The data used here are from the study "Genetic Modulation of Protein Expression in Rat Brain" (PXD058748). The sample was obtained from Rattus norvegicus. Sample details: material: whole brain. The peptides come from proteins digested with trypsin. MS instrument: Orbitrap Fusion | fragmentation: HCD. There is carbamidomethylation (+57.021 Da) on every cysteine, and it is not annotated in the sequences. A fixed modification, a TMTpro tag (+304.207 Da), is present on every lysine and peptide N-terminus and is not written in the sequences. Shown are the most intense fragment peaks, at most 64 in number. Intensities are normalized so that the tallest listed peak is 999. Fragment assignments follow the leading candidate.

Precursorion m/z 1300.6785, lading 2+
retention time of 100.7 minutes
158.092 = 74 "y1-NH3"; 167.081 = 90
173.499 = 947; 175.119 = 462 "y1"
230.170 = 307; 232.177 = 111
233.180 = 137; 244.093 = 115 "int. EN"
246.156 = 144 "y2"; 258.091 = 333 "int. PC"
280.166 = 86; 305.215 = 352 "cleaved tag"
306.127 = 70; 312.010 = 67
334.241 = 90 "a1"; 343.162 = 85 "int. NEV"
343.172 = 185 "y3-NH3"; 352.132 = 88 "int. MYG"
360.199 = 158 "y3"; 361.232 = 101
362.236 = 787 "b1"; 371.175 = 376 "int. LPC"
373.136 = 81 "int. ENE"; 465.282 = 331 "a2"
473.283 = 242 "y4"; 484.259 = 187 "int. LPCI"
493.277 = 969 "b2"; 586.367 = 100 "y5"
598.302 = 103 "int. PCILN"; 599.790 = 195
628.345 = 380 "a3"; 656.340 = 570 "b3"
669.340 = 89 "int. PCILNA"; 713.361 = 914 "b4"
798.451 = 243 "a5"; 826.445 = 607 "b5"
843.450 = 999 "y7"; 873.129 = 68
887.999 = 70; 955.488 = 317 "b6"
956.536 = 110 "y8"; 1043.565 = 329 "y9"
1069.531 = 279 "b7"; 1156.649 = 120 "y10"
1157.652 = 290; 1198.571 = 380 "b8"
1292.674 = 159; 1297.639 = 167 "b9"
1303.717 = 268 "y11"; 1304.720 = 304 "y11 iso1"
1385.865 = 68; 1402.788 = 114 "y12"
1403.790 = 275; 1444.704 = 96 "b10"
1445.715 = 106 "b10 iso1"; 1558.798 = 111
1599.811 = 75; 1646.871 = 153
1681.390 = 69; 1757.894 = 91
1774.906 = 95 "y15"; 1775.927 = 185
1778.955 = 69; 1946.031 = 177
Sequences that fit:
- GMYGIENEVFLSLPCILNAR [99%]
PTMs: only the fixed ones
Monoisotopic mass: 2599.3463 Da
Precursor mass error: -1.5 ppm
Matched intensity: 75%
Bonds covered: 18 of 19
Organism: Rattus norvegicus
Residues whose order the peaks leave open: P14-C15